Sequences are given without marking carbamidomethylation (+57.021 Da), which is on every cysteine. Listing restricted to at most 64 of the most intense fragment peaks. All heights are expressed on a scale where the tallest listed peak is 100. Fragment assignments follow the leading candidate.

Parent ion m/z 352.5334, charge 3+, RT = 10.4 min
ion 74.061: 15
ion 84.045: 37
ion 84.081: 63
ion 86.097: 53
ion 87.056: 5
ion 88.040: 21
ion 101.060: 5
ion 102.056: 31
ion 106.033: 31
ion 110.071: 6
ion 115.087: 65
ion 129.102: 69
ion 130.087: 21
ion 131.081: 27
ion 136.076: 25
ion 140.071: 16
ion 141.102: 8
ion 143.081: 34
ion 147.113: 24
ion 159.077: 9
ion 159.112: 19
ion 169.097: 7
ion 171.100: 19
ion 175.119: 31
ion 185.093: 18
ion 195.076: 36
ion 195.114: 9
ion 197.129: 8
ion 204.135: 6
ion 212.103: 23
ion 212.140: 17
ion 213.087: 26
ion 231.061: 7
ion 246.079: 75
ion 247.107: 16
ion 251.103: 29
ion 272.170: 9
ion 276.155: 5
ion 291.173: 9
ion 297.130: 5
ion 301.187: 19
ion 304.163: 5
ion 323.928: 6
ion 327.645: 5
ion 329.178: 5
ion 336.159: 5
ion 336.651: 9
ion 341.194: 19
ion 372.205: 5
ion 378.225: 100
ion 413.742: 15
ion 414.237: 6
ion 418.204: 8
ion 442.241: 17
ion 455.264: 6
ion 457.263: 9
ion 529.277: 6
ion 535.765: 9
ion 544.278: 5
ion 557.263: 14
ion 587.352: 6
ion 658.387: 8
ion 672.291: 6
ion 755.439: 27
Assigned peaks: 147.113 (y1); 74.061 (y1^2); 204.135 (y2); 301.187 (y3); 587.352 (y6); 658.387 (y7); 755.439 (y8); 378.225 (y8^2); 413.742 (y9^2); 457.263 (y10^2); 143.081 (b2); 129.102 (y1-18); 130.087 (y1-17); 212.103 (b3-18); 115.087 (a2); 455.264 (internal PAKGT); 84.081 (imm K-17)
Ranked matches:
1. AASAPAKGTPGK | very strong, 99%
Modifications: none
Chemical formula: C45H78N14O15
Calculated mass: 1054.5771 Da
Intensity explained: 41%
Taxon: Homo sapiens
Precursor neutral mass: 1054.578 Da
Residues whose order the peaks leave open: K7-T9

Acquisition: Source organism: Homo sapiens. Recorded for this sample: strain: HEK293T; material: cells. Digest: trypsin. Frag. method: HCD.